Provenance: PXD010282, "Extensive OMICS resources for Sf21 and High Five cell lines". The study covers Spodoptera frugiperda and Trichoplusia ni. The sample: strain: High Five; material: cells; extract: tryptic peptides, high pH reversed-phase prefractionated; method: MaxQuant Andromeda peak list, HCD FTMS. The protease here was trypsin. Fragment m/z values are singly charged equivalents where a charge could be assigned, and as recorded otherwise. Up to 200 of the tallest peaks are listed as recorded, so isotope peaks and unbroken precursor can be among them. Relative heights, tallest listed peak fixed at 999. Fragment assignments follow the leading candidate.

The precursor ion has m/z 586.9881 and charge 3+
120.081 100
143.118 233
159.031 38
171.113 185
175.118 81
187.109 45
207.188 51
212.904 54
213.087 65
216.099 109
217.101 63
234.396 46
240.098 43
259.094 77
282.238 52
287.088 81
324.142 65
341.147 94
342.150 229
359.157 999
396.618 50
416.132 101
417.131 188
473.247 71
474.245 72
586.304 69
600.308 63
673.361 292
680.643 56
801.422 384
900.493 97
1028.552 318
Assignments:
y1	175.118
y5	673.361
y6	801.422
y7	900.493
y9	1028.552
b2	171.113
a2	143.118
immonium F	120.081
Putative IDs:
1. AVIGAATFGAVQQQLER (90%)
Mods: none
Chemical formula: C77H127N23O24
Share of listed intensity explained: 38%
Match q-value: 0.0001